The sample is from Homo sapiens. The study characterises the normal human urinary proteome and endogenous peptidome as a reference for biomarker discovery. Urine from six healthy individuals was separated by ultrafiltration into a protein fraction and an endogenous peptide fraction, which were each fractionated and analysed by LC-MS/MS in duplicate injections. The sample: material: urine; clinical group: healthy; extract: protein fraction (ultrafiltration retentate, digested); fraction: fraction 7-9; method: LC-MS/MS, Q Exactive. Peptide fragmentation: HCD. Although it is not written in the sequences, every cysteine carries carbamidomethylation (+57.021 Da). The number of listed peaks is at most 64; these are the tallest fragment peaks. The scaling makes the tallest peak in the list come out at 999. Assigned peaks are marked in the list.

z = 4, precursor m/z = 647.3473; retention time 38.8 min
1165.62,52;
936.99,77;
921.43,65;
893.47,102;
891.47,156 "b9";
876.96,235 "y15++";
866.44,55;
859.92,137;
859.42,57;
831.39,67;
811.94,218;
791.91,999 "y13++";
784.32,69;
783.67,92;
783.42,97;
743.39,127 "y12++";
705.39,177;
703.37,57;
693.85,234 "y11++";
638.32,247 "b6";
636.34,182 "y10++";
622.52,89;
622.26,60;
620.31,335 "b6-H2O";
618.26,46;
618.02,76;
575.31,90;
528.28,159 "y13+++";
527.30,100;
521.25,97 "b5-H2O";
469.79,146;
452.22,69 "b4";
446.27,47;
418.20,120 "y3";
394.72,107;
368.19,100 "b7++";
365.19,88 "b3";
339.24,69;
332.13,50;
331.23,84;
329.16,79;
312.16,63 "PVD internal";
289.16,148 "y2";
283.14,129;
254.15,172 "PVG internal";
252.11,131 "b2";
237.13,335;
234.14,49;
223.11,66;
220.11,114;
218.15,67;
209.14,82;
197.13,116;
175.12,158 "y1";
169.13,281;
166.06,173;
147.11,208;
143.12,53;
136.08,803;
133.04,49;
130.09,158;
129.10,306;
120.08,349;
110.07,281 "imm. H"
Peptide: NHLSSVPVGLPVDLQELRVDENR
Certainty: 99%
Modifications: none; Precursor mass error: +1.5 ppm; Share of listed intensity explained: 42%; Cleavages seen: 14 of 22; Organism: Homo sapiens; Order taken from the database: N1-H2, S5-V6, L14-D20